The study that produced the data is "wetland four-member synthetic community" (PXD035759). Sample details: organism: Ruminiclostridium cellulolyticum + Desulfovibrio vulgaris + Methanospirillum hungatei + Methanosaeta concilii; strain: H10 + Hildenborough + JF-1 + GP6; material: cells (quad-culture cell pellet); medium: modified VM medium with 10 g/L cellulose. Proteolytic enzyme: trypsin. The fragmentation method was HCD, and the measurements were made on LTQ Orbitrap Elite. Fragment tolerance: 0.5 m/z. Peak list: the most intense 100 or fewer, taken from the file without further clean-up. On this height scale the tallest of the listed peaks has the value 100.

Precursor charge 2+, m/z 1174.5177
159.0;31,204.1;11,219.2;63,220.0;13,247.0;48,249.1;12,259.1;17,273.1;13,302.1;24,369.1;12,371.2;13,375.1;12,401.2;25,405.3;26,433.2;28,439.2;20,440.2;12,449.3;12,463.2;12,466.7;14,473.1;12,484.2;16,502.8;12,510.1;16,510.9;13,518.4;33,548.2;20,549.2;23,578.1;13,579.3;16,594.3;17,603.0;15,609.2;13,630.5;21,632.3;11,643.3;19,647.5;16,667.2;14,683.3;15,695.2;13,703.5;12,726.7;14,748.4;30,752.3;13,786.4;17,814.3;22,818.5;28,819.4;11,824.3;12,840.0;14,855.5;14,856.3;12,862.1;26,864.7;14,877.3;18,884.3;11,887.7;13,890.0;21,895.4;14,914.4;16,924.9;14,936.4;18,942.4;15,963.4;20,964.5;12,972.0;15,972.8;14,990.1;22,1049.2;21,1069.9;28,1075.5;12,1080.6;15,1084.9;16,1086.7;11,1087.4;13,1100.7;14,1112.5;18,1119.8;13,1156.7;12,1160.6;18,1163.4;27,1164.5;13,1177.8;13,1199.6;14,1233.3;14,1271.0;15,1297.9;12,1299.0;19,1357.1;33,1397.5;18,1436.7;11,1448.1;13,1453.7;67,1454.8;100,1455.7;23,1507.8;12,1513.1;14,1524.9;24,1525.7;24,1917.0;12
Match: M[+15.9949]VWDFEAPNSSSYNWLNSGK
ID confidence: firm
Elemental formula: C105H146N26O34S; Calculated mass: 2347.0215 Da; Error: -0.3 ppm; Bonds covered: 9 of 19; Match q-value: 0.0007
Fragment assignments: 159.0 -> immonium W, 204.1 -> y2, 219.2 -> a2, 247.0 -> b2, 405.3 -> y4 or a3, 433.2 -> b3, 518.4 -> y5, 548.2 -> b4, 818.5 -> y7, 819.4 -> y7 M+1, 824.3 -> b6, 877.3 -> b7-H2O, 895.4 -> b7, 1357.1 -> y12, 1453.7 -> y13, 1507.8 -> y14-NH3, 1524.9 -> y14, 1525.7 -> y14 M+1